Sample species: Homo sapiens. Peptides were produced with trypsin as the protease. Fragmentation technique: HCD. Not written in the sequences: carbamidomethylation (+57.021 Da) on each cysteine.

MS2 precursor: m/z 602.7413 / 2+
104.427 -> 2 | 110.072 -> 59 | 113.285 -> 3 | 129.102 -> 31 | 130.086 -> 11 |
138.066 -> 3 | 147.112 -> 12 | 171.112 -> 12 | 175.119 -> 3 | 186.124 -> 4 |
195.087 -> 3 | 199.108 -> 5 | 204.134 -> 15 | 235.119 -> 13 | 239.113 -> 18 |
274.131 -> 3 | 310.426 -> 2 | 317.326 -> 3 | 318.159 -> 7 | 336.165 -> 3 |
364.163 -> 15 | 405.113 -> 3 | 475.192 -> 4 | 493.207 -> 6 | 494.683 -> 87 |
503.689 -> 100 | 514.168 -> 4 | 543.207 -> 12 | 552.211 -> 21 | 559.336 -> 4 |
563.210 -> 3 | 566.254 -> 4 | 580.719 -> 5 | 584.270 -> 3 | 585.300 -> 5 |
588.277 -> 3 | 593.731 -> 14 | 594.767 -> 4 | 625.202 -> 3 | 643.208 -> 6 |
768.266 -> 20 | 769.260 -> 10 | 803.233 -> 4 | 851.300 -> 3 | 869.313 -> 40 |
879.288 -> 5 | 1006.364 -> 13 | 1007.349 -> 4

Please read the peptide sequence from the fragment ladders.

The precursor's neutral mass is 1203.468 Da, given m/z 602.7413 and charge 2+.

Reading the y ions from the C-terminus, with water plus a proton (19.018) as the start:
y1 147.112: +128.094 = K
y2 204.134: +57.022 = G
y3 364.163: +160.029 = C(+57.02)
y4 493.207: +129.044 = E
y6 768.266: +275.059 = a gap that fits C(+57.02) + D (order open)
y7 869.313: +101.047 = T
y8 1006.364: +137.051 = H
Interval from the last y ion to the full peptide (MH+): 198.11 = a gap that fits P + T (order open)

b-ion ladder, read starting at the N-terminus, from a single proton (1.007):
b2 199.108: +198.101 = a gap that fits P + T (order open)
b3 336.165: +137.057 = H

Reading, N- to C-terminus: <gap 198.101>HT<gap 275.059>ECGK (unresolved stretches are given as masses).

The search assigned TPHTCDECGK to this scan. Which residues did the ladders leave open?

The gap of 198.101 is TP, calculated 198.100.
The gap of 275.059 is C[Carbamidomethyl]D, calculated 275.058.
Its calculated mass is 1203.465 Da, and the precursor gives 1203.468.

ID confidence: very strong
Marked peaks: 110.072 immonium H, 129.102 y1-H2O+, 130.086 y1-NH3+, 147.112 y1+, 171.112 a2+, 186.124 y2-H2O+, 199.108 b2+, 204.134 y2+, 235.119 int PH, 239.113 int HT, 318.159 b3-H2O+, 336.165 b3+, 364.163 y3+, 475.192 y4-H2O+, 493.207 y4+, 494.683 y8-H2O++, 503.689 y8++, 514.168 int HTCD, 543.207 y9-H2O++, 552.211 y9++, 593.731 precursor-H2O++, 768.266 y6+, 851.300 y7-H2O+, 869.313 y7+, 1006.364 y8+